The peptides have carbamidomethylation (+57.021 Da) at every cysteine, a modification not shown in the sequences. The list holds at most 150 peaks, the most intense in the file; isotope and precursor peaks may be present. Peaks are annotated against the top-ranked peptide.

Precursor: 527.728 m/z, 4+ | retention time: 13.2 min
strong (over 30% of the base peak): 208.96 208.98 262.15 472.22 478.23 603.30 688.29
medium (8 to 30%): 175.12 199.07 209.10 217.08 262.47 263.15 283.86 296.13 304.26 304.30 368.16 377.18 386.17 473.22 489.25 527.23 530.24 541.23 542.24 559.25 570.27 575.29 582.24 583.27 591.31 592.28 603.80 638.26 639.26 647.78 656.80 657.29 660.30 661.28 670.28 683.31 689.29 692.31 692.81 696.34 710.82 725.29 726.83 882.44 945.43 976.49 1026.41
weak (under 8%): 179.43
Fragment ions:
* 175.12 = y1 +R
* 262.15 = y2 +S
* 377.18 = y3 +D
* 478.23 = y4 +T
* 638.26 = y5 +C
* 725.29 = y6 +S
* 1026.41 = y9 +TEA
* 582.24 = y10(2+) +H
* 661.28 = y12(2+) +SA
* 710.82 = y13(2+) +V
* 472.22 = b4
* 559.25 = b5 +S
* 688.29 = b6 +E
* 945.43 = b9 +VSA
* 592.28 = b11(2+) +HT
* 656.80 = b12(2+) +E
* 692.31 = b13(2+) +A
* 541.23 = b5-18
* 670.28 = b6-18
* 583.27 = b11-18(2+)
* 647.78 = b12-18(2+)
* 683.31 = b13-18(2+)
* 726.83 = b14-18(2+)
* 660.30 = a6
* 199.07 = int. ES-18
* 209.10 = int. AH
* 217.08 = int. ES
* 368.16 = int. HTE
* 263.15 = y2 13C
* 473.22 = b4 13C
* 542.24 = b5-18 13C
* 689.29 = b6 13C
* 692.81 = b13(2+) 13C
Best match: REGESEVSAHTEASCTDSR - high
Molecular formula: C80H130N28O37S
Monoisotopic mass: 2106.8872 Da
Share of listed intensity explained: 65%
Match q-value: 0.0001
Neutral mass: 2106.883 Da
Residues the ladder does not order: R1-E4, S8-A9

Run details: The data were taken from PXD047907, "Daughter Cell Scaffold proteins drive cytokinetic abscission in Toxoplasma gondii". In terms of species, the sample is from Toxoplasma gondii GT1. Digested with trypsin. Recorded on Q Exactive.